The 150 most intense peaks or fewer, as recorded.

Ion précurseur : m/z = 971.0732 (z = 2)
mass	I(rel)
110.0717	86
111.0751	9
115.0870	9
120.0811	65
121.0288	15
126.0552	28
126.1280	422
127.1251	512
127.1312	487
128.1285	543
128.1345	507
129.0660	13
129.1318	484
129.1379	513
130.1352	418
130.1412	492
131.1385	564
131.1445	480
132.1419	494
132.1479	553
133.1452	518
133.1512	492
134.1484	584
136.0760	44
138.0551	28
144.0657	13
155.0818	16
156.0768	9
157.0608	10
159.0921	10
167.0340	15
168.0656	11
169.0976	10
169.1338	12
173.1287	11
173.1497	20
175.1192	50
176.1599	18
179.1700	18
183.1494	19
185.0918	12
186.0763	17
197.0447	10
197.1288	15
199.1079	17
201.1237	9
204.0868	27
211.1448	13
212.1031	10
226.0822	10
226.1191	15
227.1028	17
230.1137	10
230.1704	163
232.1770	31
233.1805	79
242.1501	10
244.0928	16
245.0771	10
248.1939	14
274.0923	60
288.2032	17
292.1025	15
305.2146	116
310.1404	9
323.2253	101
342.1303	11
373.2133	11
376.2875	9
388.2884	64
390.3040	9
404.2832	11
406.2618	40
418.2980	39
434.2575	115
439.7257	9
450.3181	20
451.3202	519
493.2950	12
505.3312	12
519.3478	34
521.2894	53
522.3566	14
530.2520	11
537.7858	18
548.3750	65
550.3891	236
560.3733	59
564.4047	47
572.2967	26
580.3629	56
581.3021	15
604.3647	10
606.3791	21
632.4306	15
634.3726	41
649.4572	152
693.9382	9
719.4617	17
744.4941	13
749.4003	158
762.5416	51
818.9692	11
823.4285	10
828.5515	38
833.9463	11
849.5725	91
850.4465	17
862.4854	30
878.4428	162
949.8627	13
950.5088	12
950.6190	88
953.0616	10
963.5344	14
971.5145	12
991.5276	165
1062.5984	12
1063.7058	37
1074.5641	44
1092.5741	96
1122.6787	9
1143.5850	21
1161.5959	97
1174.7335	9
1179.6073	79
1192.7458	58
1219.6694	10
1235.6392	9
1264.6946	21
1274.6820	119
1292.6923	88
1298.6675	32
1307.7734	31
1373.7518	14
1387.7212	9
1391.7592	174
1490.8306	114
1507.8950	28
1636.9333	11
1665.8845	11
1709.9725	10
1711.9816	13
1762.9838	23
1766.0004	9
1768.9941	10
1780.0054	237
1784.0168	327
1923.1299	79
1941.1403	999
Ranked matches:
1. [TMTpro]-ESLDELTSLVVK[TMTpro] (0.99)
Calculated mass: 1940.1327 Da | Error: -0.4 ppm | Share of listed intensity explained: 81% | Cleavages seen: 11 of 11 | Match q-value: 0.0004 | Protein match: Insulin-degrading enzyme (IDE, A0A9F5J2X2) | Protein's organism: Python bivittatus | Stretches of unproven order: none
Peak assignments:
reporter	126.13
reporter	127.13
reporter	127.13
reporter	128.13
reporter	128.13
reporter	129.13
reporter	129.14
reporter	130.14
reporter	130.14
reporter	131.14
reporter	131.14
reporter	132.14
reporter	132.15
reporter	133.15
reporter	133.15
reporter	134.15
internal SL-CO	173.13
internal SL	201.12
internal DE	245.08
whole tag	305.21
a1	406.26
b1	434.26
y1	451.32
a2	493.30
b2	521.29
y2	550.39
a3	606.38
y3-NH3	632.43
b3	634.37
y3	649.46
b4	749.40
y4	762.54
y5	849.57
a5	850.45
b5	878.44
y6	950.62
a6	963.53
b6	991.53
y7	1063.71
b7-H2O	1074.56
b7	1092.57
b8-H2O	1161.60
y8-H2O	1174.73
b8	1179.61
y8	1192.75
a9	1264.69
b9-H2O	1274.68
b9	1292.69
y9	1307.77
b10-H2O	1373.75
b10	1391.76
b11	1490.83
y11	1507.90
precursor	1941.14

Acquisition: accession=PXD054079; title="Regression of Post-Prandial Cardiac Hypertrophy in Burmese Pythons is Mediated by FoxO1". Sample source (organism): Python bivittatus. The sample: material: heart ventricle tissue; mixed: pooled feeding timepoints (TMT multiplex). The enzyme used for digestion was trypsin. The peptides were measured on Q Exactive HF-X. Fragment m/z values are singly charged equivalents where a charge could be assigned, and as recorded otherwise.